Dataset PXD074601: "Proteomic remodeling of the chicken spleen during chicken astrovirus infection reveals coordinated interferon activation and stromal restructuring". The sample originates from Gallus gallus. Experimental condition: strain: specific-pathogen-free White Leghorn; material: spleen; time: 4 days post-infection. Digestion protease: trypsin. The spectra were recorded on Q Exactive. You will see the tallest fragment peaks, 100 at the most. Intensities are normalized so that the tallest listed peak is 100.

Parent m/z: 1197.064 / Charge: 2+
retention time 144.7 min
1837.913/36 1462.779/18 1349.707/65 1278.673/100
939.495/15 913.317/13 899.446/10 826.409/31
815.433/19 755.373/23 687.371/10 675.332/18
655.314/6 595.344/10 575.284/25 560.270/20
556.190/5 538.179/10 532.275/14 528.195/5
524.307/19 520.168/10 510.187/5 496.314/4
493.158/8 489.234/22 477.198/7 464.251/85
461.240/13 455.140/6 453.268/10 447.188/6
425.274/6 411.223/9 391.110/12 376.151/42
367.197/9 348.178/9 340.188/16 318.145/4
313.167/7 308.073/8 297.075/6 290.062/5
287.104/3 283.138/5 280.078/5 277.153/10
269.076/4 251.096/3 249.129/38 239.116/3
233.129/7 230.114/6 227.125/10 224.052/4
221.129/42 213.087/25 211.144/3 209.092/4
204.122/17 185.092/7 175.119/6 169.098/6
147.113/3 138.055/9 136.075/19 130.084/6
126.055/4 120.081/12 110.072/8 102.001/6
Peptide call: TFC[Methylthio]GTPDYIAPEIIAYQPYGK
Reliability: 99%
Formula: C111H161N23O32S2; Explained intensity: 67%; Bonds covered: 10 of 20; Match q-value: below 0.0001; Observed mass: 2392.113 Da; Order not fixed by the main ion series: T1-G4, P6-I9, P11-I13, Y16-Q17, Y19-G20
Annotation:
120.081	imm. F
130.084	y1-NH3
136.075	imm. Y
147.113	y1
169.098	int. AP
185.092	int. PD-CO
213.087	int. PD
221.129	a2
269.076	int. FC[Methylthio]-CO
277.153	int. YI
290.062	int. C[Methylthio]GT-H2O
297.075	int. FC[Methylthio]
308.073	int. C[Methylthio]GT
318.145	int. PYG
340.188	int. PEI
367.197	y3
376.151	int. PDY
411.223	int. IAPE
453.268	int. PEII
455.140	b4
464.251	y4
477.198	int. TPDY
489.234	int. PDYI
524.307	int. PEIIA
528.195	a5
538.179	b5-H2O
556.190	b5
560.270	int. PDYIA
575.284	y5-NH3
687.371	int. PEIIAY
755.373	y6
826.409	y7
913.317	b8-H2O
939.495	y8
1278.673	y11
1349.707	y12